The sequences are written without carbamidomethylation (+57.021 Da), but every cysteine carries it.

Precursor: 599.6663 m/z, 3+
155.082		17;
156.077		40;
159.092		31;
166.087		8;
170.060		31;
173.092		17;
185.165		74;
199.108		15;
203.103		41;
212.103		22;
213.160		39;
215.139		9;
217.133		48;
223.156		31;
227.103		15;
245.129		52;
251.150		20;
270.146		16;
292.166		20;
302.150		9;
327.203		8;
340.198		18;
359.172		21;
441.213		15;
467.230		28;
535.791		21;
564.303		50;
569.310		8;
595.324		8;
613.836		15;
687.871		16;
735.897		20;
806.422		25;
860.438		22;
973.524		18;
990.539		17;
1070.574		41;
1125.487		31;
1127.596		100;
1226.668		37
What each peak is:
156.077: y1
245.129: y4^2
860.438: y7
973.524: y8
1070.574: y9
535.791: y9^2
1127.596: y10
564.303: y10^2
1226.668: y11
613.836: y11^2
735.897: y13^2
213.160: b2
327.203: b3
185.165: a2
155.082: internal-GP
212.103: internal-NP
215.139: internal-LT
359.172: internal-NPF
Proposed peptide: LVNPFVGPLTNRIGYH - 0.99
Modifications: none | Formula: C84H129N23O21 | Theoretical neutral mass: 1795.9733 Da | Bonds covered: 9 of 15 | Protein match: Chromaffin granule amine transporter (Slc18a1, Q8R090) | Order taken from the database: L1-V2, P4-F5, T10-R12, I13-Y15

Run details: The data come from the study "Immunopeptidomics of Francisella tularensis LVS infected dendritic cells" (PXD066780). The study identifies MHC class II peptides from Francisella tularensis presented by mouse bone marrow-derived dendritic cells infected with the LVS strain or its dsbA deletion mutant, with lipopolysaccharide-stimulated uninfected cells as controls. It also compares the proteomes of in vitro cultured LVS and LVS dsbA mutant bacteria by label-free quantitation. Digestion protocol: none (no protease). Data acquired on Q Exactive.